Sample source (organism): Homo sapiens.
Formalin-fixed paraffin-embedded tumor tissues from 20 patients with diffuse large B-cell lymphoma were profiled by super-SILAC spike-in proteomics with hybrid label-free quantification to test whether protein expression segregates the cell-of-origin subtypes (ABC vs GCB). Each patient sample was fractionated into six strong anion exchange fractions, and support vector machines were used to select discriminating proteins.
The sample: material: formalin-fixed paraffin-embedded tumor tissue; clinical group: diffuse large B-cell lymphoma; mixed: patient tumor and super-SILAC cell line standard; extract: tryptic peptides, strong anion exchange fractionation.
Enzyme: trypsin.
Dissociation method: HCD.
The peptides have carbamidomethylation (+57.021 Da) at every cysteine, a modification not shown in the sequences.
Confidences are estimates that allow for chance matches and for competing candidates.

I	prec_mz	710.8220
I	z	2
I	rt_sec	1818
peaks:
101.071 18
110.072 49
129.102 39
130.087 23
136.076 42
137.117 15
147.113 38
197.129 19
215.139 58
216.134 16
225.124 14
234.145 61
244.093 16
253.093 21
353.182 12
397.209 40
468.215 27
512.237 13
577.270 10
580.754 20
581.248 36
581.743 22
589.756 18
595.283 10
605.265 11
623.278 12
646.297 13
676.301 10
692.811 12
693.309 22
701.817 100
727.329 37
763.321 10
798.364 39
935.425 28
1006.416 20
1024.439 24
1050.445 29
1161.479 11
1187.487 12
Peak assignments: p-H2O 2+ = 701.817; y2 = 234.145; a2 = 215.139; Imm-H = 110.072; Imm-Y = 136.076; y3 = 397.209; y1-H2O = 129.102; y7 = 798.364; y1 = 147.113; y6 = 727.329; y10-NH3 2+ = 581.248; y9 = 1050.445; y8 = 935.425; y8 2+ = 468.215; b9 = 1024.439; y1-NH3 = 130.087; internal DH = 253.093; y10-H2O 2+ = 580.754; b9-H2O = 1006.416; Imm-Q = 101.071; y10 2+ = 589.756; y2-H2O = 216.134; internal QD = 244.093; b2-H2O = 225.124; y11 2+ = 646.297; y4 = 512.237; b5 = 623.278; b10 = 1187.487; b3-H2O = 353.182; y10-NH3 = 1161.479; b5-H2O = 605.265; a5 = 595.283; b6-H2O = 676.301
Sequence: EIQDHASQDYSK (secure)
Mods: none
Formula: C59H89N17O24
Precursor mass error: +2.0 ppm
Backbone bonds with an ion: 10 of 11
Organism: Homo sapiens
Precursor neutral mass: 1419.629 Da